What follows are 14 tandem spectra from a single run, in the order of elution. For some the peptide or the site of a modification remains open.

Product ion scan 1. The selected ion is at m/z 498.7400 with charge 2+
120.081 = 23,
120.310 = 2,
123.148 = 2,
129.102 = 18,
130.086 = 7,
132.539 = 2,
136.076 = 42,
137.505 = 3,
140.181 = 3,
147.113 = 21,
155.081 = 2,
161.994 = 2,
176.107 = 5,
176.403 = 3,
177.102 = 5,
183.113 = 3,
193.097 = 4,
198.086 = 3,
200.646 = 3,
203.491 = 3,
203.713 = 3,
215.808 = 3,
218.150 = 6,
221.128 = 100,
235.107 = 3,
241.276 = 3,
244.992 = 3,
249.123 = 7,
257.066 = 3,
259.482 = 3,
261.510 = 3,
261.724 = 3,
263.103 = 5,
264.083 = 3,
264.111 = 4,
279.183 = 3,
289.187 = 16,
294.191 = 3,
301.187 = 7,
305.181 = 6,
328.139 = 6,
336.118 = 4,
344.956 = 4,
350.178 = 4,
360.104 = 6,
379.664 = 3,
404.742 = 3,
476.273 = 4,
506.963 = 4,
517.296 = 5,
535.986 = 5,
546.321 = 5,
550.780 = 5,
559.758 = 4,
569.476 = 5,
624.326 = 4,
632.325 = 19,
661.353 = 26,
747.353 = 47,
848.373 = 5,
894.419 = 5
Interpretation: TFDDEVAAK via the M+1 peak (confidence 99%)
Assignments: {"a2": 221.128, "y7": 747.353, "immonium F": 120.081, "y1": 147.113, "y6": 632.325, "y1-H2O": 129.102, "y3": 289.187, "y1-NH3": 130.086, "b2": 249.123, "internal-DDE": 360.104, "y2": 218.150, "y5": 517.296, "y8": 894.419, "internal-FD": 263.103, "internal-FD-CO": 235.107}

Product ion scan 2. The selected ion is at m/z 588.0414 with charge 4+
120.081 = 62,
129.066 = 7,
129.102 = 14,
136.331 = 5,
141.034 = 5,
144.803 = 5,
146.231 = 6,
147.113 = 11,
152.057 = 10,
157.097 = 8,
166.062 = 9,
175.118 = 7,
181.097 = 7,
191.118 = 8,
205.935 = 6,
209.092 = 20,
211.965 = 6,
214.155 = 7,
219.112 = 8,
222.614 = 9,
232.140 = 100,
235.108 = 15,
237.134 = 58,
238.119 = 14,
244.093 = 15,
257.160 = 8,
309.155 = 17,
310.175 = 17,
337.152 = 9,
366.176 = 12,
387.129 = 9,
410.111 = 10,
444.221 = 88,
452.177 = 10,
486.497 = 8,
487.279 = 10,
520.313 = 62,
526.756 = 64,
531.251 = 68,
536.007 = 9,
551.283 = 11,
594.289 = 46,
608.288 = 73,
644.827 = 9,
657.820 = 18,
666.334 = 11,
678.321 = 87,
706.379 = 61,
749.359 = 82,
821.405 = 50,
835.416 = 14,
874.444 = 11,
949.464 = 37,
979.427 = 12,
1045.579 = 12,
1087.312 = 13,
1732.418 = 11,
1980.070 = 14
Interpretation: VHHIEGHNQYVQGVAFSPDGR via the M+2 peak (confidence 99%)
Assignments: {"y2": 232.140, "y4": 444.221, "y6": 678.321, "y7": 749.359, "b10++": 608.288, "y5": 531.251, "b9++": 526.756, "immonium F": 120.081, "b2": 237.134, "b11++": 657.820, "internal-FS": 235.108, "internal-GV-CO": 129.102, "b15++": 835.416, "y7-H2O++": 366.176, "b4": 487.279, "y4++": 222.614, "internal-AF-CO": 191.118, "internal-GV": 157.097, "internal-AF": 219.112, "y1": 175.118}

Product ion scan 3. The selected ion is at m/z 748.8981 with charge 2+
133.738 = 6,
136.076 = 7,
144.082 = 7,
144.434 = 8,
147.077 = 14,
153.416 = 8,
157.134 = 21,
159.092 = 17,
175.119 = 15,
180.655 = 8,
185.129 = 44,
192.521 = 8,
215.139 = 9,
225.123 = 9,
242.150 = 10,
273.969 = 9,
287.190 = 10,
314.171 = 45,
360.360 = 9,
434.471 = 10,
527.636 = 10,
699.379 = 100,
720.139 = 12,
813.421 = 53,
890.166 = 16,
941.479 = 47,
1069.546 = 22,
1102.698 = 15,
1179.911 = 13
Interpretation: LAELQQNPDAVAAR via the M+1 peak (confidence 99%)
Assignments: {"y7": 699.379, "y8": 813.421, "y9": 941.479, "b3": 314.171, "b2": 185.129, "y10": 1069.546, "a2": 157.134, "y1": 175.119, "internal-LQ": 242.150}

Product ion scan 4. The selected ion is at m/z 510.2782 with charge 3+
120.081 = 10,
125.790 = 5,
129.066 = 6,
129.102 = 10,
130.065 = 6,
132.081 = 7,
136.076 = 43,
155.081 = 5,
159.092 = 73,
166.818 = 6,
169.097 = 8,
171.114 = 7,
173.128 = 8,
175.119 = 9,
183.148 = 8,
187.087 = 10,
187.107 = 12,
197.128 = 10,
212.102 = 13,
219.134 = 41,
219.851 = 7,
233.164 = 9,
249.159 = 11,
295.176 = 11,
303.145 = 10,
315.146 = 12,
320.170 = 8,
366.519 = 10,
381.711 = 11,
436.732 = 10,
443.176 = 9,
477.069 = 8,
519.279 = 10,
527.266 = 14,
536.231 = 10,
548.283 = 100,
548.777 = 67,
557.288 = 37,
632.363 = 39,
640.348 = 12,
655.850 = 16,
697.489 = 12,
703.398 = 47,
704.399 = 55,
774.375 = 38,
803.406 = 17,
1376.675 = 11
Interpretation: YRIDPEKPNPVTV via the M+1 peak (confidence 85%) / anything else (confidence 15%)
Assignments: {"b4": 548.283, "b9-NH3++": 548.777, "immonium Y": 136.076, "y2": 219.134, "b6": 774.375, "b9++": 557.288, "b2-NH3": 303.145, "b2": 320.170}

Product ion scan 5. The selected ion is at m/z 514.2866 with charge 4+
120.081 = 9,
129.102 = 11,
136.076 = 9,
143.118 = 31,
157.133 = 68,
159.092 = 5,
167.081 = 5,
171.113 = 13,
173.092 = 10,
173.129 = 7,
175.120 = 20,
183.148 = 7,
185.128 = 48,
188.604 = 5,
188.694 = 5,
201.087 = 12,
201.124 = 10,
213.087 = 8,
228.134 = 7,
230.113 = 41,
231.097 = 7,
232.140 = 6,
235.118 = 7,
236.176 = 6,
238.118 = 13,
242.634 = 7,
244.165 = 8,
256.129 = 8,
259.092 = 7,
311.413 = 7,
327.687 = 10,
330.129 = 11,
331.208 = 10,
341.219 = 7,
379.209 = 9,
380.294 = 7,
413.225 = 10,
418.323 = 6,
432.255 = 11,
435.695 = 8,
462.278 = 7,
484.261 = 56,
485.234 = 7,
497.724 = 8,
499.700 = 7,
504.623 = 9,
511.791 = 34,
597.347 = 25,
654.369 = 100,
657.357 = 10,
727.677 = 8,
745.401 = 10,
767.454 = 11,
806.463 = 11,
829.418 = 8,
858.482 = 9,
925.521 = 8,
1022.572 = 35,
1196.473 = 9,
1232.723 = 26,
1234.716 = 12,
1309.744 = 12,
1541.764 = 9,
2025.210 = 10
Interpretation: LAEEVAAHPLPGTLGIAHTR via the M+1 peak (confidence 99%)
Assignments: {"y6": 654.369, "a2": 157.133, "y4": 484.261, "b2": 185.128, "y10": 1022.572, "y10++": 511.791, "internal-VA-CO": 143.118, "y12": 1232.723, "y5": 597.347, "y1": 175.120, "internal-PGT-H2O": 238.118, "internal-VA": 171.113, "internal-AE": 201.087, "y7": 767.454, "internal-AEE": 330.129, "internal-AE-CO": 173.092, "y3": 413.225, "y6++": 327.687, "y15+++": 504.623, "internal-VAAH": 379.209, "y9": 925.521, "internal-PGT": 256.129, "y4++": 242.634, "internal-EE-CO": 231.097, "internal-HP": 235.118, "internal-EE": 259.092}

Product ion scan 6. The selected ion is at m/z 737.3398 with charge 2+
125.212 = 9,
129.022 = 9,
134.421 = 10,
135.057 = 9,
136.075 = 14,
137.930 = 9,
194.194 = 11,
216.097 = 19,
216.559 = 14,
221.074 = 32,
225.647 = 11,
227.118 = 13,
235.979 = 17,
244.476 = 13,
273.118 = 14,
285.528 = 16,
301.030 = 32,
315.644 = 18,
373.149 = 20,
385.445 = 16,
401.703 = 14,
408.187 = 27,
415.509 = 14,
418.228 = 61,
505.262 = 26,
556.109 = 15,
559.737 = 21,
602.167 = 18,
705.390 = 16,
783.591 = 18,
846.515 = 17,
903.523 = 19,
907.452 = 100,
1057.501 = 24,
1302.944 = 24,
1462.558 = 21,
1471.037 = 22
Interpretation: TNGYMPSAFSPSSK (confidence 90%)
Assignments: {"y9": 907.452, "y4": 418.228, "y5": 505.262, "b2": 216.097, "immonium Y": 136.075, "b3": 273.118}

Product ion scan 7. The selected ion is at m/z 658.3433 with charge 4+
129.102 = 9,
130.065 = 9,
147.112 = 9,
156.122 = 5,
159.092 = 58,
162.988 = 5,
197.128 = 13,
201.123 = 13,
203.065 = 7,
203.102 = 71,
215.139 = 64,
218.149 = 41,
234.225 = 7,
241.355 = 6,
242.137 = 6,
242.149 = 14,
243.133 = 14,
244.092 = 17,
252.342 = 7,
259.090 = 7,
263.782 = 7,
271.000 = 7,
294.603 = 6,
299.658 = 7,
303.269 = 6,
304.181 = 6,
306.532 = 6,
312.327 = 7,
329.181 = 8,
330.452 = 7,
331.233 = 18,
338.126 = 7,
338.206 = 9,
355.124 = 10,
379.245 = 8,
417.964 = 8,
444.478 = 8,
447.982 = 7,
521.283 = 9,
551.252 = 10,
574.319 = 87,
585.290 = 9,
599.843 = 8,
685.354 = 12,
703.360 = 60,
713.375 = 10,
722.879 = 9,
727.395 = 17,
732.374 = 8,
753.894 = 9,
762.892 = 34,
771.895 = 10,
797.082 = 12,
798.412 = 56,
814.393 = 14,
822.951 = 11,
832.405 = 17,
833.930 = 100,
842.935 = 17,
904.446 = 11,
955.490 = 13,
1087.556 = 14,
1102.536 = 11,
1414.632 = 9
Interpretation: ELLQVHDSLELGHAAALEEGADIAK via the M+1 peak (confidence 90%)
Assignments: {"b16-H2O++": 833.930, "y6": 574.319, "a2": 215.139, "y7": 703.360, "b15-H2O++": 798.412, "y2": 218.149, "b14-H2O++": 762.892, "y3": 331.233, "y8": 832.405, "internal-GAD": 244.092, "b16++": 842.935, "b2": 243.133, "internal-LQ": 242.149, "y8-H2O": 814.393, "y11": 1087.556, "y2-NH3": 201.123, "y7-H2O": 685.354, "b8-H2O": 904.446, "b14++": 771.895, "y1": 147.112, "y1-H2O": 129.102, "b3-H2O": 338.206, "internal-EE": 259.090, "internal-DS": 203.065}

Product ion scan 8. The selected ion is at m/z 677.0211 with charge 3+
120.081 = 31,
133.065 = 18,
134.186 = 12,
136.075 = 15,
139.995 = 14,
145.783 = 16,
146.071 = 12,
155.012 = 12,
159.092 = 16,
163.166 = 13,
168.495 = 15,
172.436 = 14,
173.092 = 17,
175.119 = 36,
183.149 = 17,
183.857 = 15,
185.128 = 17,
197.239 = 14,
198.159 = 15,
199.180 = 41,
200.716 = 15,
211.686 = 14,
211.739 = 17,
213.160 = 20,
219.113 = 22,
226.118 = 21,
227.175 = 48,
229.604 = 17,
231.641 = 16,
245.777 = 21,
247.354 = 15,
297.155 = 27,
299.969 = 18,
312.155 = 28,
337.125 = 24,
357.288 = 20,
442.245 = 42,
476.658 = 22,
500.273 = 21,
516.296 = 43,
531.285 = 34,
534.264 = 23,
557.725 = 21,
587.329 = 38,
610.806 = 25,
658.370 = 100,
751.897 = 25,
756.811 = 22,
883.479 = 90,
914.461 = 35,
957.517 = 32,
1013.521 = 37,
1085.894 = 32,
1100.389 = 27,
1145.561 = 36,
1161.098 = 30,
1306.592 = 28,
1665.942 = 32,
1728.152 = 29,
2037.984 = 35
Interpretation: KPDVVVFGGMDPQAAPMIR via the M+1 peak (confidence 90%)
Assignments: {"y6": 658.370, "y8": 883.479, "y4": 516.296, "y8++": 442.245, "y5": 587.329, "b10-NH3": 1013.521, "b11": 1145.561, "y1": 175.119, "immonium F": 120.081, "internal-PDV": 312.155, "internal-PQA": 297.155, "a2": 198.159}

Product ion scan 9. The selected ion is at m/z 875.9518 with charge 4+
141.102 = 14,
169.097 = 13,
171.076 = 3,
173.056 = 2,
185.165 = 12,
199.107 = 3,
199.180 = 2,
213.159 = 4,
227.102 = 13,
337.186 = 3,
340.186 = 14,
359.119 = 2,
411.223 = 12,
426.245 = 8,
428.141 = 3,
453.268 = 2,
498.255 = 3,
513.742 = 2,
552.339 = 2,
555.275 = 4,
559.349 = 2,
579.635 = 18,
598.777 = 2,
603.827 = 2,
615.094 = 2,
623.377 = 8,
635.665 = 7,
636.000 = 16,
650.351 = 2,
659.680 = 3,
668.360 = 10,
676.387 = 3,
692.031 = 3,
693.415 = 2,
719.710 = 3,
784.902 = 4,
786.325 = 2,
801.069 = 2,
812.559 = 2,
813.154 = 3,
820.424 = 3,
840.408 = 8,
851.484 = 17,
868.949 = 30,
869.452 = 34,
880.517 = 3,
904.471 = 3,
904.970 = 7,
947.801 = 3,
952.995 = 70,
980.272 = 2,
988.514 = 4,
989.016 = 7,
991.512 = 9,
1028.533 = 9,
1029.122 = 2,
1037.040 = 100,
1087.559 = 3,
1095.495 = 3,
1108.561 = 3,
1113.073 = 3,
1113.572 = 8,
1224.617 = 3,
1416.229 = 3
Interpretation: LVPELASGLGDEGSTPAPAPATTEISADSAPAPRPR via the M+2 peak (confidence 90%)
Assignments: {"y21++": 1037.040, "y19++": 952.995, "y17++ isotope": 869.452, "y17++": 868.949, "y17+++": 579.635, "y8": 851.484, "y19+++ isotope": 636.000, "internal-PA-CO": 141.102, "internal-PEL": 340.186, "internal-PE": 227.102, "internal-PA": 169.097, "a2": 185.165, "internal-PELA": 411.223, "y21-NH3++": 1028.533, "y8++": 426.245, "b6": 623.377, "y20++ isotope": 989.016, "y19+++": 635.665, "y18++ isotope": 904.970, "y20++": 988.514, "y15++": 784.902, "internal-PELASG": 555.275, "b2": 213.159, "internal-TP": 199.107, "y22++": 1087.559, "internal-PAPA": 337.186, "y18++": 904.471, "internal-PELAS": 498.255, "y16++": 820.424, "y6-NH3": 676.387, "b9": 880.517, "y6": 693.415, "b5": 552.339, "internal-GDEG": 359.119, "internal-GD": 173.056}

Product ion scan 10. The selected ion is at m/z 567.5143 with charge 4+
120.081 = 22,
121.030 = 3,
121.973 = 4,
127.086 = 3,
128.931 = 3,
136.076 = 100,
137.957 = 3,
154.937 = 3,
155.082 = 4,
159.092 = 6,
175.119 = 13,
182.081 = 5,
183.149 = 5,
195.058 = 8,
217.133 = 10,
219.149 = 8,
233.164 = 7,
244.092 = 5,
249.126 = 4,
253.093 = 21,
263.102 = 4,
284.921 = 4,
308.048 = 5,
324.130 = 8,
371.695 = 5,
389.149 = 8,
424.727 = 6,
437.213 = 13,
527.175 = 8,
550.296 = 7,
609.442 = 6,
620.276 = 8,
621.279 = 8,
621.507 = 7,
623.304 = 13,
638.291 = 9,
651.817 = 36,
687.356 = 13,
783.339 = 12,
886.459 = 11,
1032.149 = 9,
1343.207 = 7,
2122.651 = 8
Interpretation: DHAGVGTYYGPFDAQHIFDR via the M+1 peak (confidence 99%)
Assignments: {"immonium Y": 136.076, "y11++": 651.817, "immonium F": 120.081, "b2": 253.093, "y10++": 623.304, "y3": 437.213, "y1": 175.119, "y5": 687.356, "b8-H2O": 783.339, "y7": 886.459, "b7": 638.291, "b7-H2O isotope": 621.279, "b3": 324.130, "b7-H2O": 620.276, "y4": 550.296, "internal-FD": 263.102, "internal-GP": 155.082, "internal-GP-CO": 127.086}

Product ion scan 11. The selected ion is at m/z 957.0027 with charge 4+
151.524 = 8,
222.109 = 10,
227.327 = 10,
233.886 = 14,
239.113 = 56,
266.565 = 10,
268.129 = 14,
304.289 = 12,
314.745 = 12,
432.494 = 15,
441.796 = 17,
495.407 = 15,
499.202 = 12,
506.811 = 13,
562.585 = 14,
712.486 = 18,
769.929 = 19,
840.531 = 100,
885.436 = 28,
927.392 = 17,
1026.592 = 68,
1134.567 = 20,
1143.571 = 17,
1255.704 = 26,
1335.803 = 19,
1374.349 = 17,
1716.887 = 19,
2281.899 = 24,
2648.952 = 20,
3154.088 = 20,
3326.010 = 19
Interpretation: THPGGPSVTAHTDLVQTSPTSLTPSVGTAADPAVTALLR via the M+1 peak (confidence 60%) / anything else (confidence 40%)
Assignments: {"y8": 840.531, "y10": 1026.592, "b2": 239.113, "b18-NH3++": 885.436, "y13": 1255.704, "b23-H2O++": 1134.567, "y16++": 769.929, "b12": 1143.571}

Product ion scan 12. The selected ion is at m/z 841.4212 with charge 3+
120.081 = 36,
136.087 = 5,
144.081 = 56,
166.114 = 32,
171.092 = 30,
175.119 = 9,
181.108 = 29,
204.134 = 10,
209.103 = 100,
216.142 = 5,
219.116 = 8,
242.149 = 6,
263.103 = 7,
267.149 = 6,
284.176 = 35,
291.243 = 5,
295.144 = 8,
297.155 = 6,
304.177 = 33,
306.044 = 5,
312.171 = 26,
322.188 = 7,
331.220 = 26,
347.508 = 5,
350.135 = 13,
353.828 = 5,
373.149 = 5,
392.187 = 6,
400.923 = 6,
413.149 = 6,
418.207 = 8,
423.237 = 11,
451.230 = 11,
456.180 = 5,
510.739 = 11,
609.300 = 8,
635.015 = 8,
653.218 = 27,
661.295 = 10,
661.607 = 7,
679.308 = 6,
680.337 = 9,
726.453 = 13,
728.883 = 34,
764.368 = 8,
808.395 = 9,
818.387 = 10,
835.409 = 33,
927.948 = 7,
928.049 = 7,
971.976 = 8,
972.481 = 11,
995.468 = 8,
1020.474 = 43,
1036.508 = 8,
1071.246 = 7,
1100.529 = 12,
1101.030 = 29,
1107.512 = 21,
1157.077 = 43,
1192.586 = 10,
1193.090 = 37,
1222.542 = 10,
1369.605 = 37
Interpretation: HAIEQANWDFFLTLPEYDRR via the M+1 peak (confidence 90%)
Assignments: {"b2": 209.103, "y18++": 1157.077, "y19++ isotope": 1193.090, "immonium F": 120.081, "y11++": 728.883, "b3-H2O": 304.177, "y6": 835.409, "y2++": 166.114, "a2": 181.108, "y17++ isotope": 1101.030, "y2": 331.220, "y17++": 1100.529, "y15++ isotope": 972.481, "b4": 451.230, "a4": 423.237, "y19++": 1192.586, "y6-NH3": 818.387, "internal-PEYDR": 661.295, "y1": 175.119, "y15++": 971.976, "b7": 764.368, "y6++": 418.207, "internal-FF": 295.144, "internal-DF": 263.103, "b3": 322.188, "y14-NH3++": 927.948, "internal-FF-CO": 267.149}

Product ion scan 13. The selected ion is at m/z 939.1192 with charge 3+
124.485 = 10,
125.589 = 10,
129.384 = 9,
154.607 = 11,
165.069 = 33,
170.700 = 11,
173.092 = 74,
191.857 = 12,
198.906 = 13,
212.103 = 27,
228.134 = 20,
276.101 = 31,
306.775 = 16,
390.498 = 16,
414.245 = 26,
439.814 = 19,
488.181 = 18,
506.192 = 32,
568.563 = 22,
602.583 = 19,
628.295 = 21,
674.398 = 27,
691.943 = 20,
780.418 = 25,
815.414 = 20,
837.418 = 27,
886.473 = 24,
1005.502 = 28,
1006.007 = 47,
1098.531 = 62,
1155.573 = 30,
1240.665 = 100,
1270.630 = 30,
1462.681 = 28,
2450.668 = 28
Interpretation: M[Oxidation]QTELWNDAAGGFHPVSAPDFLPAAR via the M+1 peak (confidence 90%)
Assignments: {"y12": 1240.665, "y21++": 1098.531, "y20++ isotope": 1006.007, "b4": 506.192, "b2": 276.101, "y20++": 1005.502, "b2-CH4SO": 212.103, "y6": 674.398, "y4": 414.245, "y8": 886.473, "b4-H2O": 488.181}

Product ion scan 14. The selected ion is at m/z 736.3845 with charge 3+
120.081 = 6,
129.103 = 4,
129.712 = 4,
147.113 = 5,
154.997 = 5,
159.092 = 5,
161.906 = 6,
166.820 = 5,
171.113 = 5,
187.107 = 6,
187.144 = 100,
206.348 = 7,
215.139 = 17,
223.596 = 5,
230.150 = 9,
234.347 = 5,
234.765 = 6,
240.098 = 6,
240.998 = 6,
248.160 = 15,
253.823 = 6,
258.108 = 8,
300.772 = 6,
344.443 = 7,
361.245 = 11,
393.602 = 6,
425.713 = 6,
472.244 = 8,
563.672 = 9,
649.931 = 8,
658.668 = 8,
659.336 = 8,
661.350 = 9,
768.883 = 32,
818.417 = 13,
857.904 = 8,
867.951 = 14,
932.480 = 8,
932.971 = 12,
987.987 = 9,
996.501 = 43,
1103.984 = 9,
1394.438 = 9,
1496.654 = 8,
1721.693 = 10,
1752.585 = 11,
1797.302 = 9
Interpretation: TIQEVVSEERTELMAELTK via the M+1 peak (confidence 90%)
Assignments: {"a2": 187.144, "y17++": 996.501, "y13++": 768.883, "b2": 215.139, "y2": 248.160, "y15++": 867.951, "y14++": 818.417, "y3": 361.245, "y17-NH3++": 987.987, "y2-H2O": 230.150, "y16++": 932.480, "b4": 472.244, "internal-QE": 258.108, "internal-VS": 187.107, "internal-QE-H2O": 240.098, "y1": 147.113, "y1-H2O": 129.103}

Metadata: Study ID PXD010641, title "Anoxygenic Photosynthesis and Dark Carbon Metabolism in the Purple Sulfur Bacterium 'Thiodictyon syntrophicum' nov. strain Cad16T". The biological material was derived from Candidatus Thiodictyon syntrophicum str. Cad16. Purple sulfur bacterium str. Cad16T cultures were incubated in dialysis bags in the Lake Cadagno chemocline for three months. Samples were taken during day (light) and night (dark) to compare the proteome by label-free quantitative proteomics. Conditions of this sample: strain: Cad16T; genome: GCA_002813775.1; material: cells from in situ dialysis bag culture; medium: autotrophic Pfennig's medium II; setting: Lake Cadagno chemocline, in situ. The sample was digested using trypsin. The fragmentation method was HCD, and the measurements were made on Q Exactive.